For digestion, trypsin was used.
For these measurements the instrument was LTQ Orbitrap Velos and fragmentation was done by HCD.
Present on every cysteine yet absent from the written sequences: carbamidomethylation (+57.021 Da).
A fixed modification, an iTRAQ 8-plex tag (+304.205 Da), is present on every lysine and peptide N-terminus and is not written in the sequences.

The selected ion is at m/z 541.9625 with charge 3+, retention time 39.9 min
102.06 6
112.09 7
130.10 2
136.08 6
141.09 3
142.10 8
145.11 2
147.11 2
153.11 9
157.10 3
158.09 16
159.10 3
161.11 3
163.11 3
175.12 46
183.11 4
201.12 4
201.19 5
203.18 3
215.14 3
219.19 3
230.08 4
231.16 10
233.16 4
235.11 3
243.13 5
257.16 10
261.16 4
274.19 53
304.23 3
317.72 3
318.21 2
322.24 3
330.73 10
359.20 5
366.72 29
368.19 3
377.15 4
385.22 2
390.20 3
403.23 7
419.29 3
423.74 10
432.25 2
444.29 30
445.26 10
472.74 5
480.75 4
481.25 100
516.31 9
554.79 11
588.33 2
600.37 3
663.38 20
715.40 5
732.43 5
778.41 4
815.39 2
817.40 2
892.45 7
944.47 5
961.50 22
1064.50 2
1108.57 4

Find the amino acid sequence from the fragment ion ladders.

With m/z 541.9625 and charge 3+, the precursor has a neutral mass of 1622.866 Da.

y-ion ladder, read starting at the C-terminus, from H2O plus a proton (19.018):
y1 175.12: +156.10 = R
y2 274.19: +99.07 = V
y3 403.23: +129.04 = E
y4 516.31: +113.08 = L/I
y5 663.38: +147.07 = F
y6 778.41: +115.03 = D
y7 892.45: +114.04 = N
y9 1064.50: +172.05 = a gap (could be D + G, in either order)
Last y ion to MH+: 559.37 = a gap (could be R + V, after taking off the terminal +304.21, in either order)

We read the b series from the N-terminus, starting from a proton (1.007):
b? 732.43: +731.42 = an unresolved gap
b? 961.50: +229.07 = a gap (could be D + N, in either order)
b? 1108.57: +147.07 = F

Result: [559.37 Da][172.05 Da]NDFLEVR, incomplete where a mass is shown. Read L as L or I.

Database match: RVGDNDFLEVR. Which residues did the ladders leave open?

[iTRAQ8plex]-RV weighs 559.375, for the gap of 559.37.
GD weighs 172.048, for the gap of 172.05.
The peptide's calculated mass is 1622.868 Da.

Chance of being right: 0.99
Ion assignments: 481.25: b6 2+, 274.19: y2, 175.12: y1, 366.72: b4 2+, 961.50: b6, 663.38: y5, 158.09: y1-NH3, 554.79: b7 2+, 257.16: y2-NH3, 231.16: b1 2+, 423.74: b5 2+, 516.31: y4, 892.45: y7, 403.23: y3, 112.09: imm R-NH3, 102.06: imm E, 732.43: b4, 472.74: b6-NH3 2+, 944.47: b6-NH3, 715.40: b4-NH3, 243.13: int(LE), 377.15: int(NDF), 233.16: int(FL-CO), 261.16: int(FL), 230.08: int(DN), 778.41: y6, 1108.57: b7, 215.14: int(LE-CO), 600.37: b3-NH3, 157.10: int(VG), 390.20: int(FLE), 385.22: y3-H2O, 1064.50: y9